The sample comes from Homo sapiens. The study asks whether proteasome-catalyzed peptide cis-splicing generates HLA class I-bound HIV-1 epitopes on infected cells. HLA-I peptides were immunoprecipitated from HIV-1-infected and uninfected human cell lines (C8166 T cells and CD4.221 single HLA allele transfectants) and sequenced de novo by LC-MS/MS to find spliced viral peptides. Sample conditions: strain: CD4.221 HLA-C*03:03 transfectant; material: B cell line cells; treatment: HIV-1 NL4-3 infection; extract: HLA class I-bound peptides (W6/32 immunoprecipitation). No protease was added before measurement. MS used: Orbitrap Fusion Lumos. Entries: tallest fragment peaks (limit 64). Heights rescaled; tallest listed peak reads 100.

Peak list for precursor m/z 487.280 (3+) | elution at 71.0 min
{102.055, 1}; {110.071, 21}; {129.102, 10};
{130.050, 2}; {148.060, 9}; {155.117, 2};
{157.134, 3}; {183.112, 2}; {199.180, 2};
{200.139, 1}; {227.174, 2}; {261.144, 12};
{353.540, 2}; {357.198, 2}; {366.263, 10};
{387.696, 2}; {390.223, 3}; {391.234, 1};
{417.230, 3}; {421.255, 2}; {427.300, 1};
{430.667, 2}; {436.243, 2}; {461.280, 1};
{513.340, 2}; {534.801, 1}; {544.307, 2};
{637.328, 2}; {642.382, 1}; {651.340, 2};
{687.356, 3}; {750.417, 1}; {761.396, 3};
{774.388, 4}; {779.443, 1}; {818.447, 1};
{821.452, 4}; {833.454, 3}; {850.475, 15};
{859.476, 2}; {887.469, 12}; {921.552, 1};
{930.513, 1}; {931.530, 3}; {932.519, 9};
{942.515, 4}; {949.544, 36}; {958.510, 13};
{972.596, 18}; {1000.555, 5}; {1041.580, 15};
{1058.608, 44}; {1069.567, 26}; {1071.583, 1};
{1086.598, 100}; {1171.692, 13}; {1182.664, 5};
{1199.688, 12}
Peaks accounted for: y1 +E 148.060, y2 +I 261.144, y7 818.447, b2 +KA 200.139, b5 +ISL 513.340, b6 +E 642.382, b7 +H 779.443, b7++ 390.223, b8 +A 850.475, b9 +V 949.544, b10 +H 1086.598, b11 +I 1199.688, y1-H2O 130.050, b2-NH3 183.112, b8-NH3 833.454, b8-NH3++ 417.230, b9-H2O 931.530, b9-NH3 932.519, b10-NH3 1069.567, b10-H2O++ 534.801, b11-NH3 1182.664, a9 921.552, a10 1058.608, a11 1171.692, II-CO internal 199.180, II internal 227.174, AVHI internal 421.255, immonium E 102.055, immonium H 110.071
Shortlist:
1) KAISLEHAVHIIE	99%
PTMs: none; Molecular formula: C66H110N18O19; Calculated monoisotopic mass: 1458.8195 Da; Bond coverage: 9 of 12; Protein match: Semaphorin-4D (SEMA4D, Q92854); Protein positions: 450-462; Protein's organism: Homo sapiens; Residues whose order the peaks leave open: K1-A2, I3-L5